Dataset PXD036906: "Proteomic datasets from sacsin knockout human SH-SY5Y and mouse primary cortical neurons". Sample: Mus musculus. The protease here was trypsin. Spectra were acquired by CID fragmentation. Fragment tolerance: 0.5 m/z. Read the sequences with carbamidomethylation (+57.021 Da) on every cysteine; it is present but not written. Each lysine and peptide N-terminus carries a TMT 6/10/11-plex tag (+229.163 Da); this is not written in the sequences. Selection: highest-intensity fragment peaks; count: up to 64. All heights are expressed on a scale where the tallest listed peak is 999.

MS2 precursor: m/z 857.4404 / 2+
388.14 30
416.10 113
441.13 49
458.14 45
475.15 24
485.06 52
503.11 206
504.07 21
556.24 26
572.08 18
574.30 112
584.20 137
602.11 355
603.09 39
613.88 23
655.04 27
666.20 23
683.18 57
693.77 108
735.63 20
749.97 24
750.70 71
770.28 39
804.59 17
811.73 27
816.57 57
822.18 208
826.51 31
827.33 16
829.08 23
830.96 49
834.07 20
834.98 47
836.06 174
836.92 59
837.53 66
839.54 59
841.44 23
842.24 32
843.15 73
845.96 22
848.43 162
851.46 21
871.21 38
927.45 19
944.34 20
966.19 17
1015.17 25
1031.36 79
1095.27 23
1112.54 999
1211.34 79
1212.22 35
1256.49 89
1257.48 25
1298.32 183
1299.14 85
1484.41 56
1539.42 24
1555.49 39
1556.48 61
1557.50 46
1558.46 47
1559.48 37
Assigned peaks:
* 1112.54 = y9
* 602.11 = b3
* 503.11 = b2
* 1298.32 = y11
* 848.43 = parent-18^2
* 584.20 = b3-18
* 416.10 = b1
* 574.30 = a3
* 1256.49 = b9
* 1299.14 = y11+i
* 1031.36 = b7
* 843.15 = y6
* 683.18 = y5
* 485.06 = b2-18
* 441.13 = y3-17
* 458.14 = y3
* 603.09 = b3+i
* 770.28 = b5
* 871.21 = b6
* 388.14 = a1
* 1257.48 = b9+i
* 475.15 = a2
* 1095.27 = y9-17
* 666.20 = y5-17
* 504.07 = b2+i
Candidate: WSVPATCPQPWR
Confidence: 99%
Modified residues: only the fixed ones
Elemental formula: C76[13C]4H117N20[15N]O19S
Calculated mass: 1712.8660 Da
Error: +0.2 ppm
Backbone bonds with an ion: 7 of 11
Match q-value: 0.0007
From protein: Ectoderm-neural cortex protein 1 (Enc1, O35709)
Species: Mus musculus
Precursor neutral mass: 1712.866 Da